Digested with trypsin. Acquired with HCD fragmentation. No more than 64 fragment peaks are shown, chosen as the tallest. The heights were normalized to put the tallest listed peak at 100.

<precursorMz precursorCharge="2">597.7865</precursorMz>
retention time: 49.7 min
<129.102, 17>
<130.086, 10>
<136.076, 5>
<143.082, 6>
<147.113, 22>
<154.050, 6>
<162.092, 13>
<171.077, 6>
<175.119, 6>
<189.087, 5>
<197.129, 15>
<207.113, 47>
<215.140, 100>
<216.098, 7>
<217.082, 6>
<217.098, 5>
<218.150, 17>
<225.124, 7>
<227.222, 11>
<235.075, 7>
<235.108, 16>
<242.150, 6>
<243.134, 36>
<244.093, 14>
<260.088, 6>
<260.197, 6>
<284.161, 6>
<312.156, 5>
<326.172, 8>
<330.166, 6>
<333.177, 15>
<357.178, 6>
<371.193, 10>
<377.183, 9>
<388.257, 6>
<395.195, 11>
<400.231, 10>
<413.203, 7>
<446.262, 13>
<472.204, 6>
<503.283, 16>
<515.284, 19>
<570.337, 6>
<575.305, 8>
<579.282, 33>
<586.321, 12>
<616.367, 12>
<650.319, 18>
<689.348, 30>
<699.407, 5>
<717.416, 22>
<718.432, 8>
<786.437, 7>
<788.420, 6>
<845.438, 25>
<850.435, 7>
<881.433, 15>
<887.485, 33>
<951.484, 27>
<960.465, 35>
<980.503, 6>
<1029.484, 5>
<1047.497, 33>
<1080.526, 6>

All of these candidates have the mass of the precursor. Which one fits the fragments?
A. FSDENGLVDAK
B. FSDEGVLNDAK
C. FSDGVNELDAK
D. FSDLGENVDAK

(C)

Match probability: 99%
Fragment ions:
  147.11 y1
  218.15 y2
  333.18 y3
  446.26 y4
  575.31 y5
  689.35 y6
  788.42 y7
  845.44 y8
  960.47 y9
  1047.50 y10
  235.11 b2
  129.10 y1-H2O
  130.09 y1-NH3
  1029.48 y10-H2O
  217.10 b2-H2O
  207.11 a2
  260.09 int. SDG
  357.18 int. NEL
  472.20 int. NELD